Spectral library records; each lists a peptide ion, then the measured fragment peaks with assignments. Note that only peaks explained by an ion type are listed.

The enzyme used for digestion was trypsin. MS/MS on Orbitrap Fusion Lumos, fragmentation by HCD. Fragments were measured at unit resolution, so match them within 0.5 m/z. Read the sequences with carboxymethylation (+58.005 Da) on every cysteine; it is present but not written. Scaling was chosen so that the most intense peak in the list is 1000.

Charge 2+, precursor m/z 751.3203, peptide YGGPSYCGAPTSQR
mz 157.07, rel_int 53, annotation y(1)-18
mz 175.16, rel_int 111, annotation y(1)
mz 193.08, rel_int 74, annotation a(2)
mz 221.14, rel_int 85, annotation b(2)
mz 278.14, rel_int 111, annotation b(3)
mz 303.21, rel_int 78, annotation y(2)
mz 390.27, rel_int 93, annotation y(3)
mz 444.16, rel_int 164, annotation b(5)-18
mz 491.24, rel_int 69, annotation y(4)
mz 588.33, rel_int 862, annotation y(5)
mz 589.26, rel_int 267, annotation y(5)+i
mz 597.29, rel_int 101, annotation a(6)
mz 607.32, rel_int 101, annotation b(6)-18
mz 612.88, rel_int 596, annotation y(11)^2
mz 625.26, rel_int 49, annotation b(6)
mz 641.52, rel_int 235, annotation y(12)^2
mz 659.35, rel_int 144, annotation y(6)
mz 660.21, rel_int 80, annotation y(6)+i
mz 716.36, rel_int 740, annotation y(7)
mz 717.40, rel_int 305, annotation y(7)+i
mz 742.53, rel_int 304, annotation precursor-18^2
mz 877.40, rel_int 1000, annotation y(8)
mz 878.37, rel_int 462, annotation y(8)+i
mz 1040.41, rel_int 388, annotation y(9)
mz 1109.42, rel_int 73, annotation y(10)-18
mz 1127.54, rel_int 244, annotation y(10)
mz 1128.50, rel_int 165, annotation y(10)+i
mz 1281.51, rel_int 120, annotation y(12)
mz 1282.45, rel_int 48, annotation y(12)+i
mz 1338.65, rel_int 63, annotation y(13)
Confidence: very high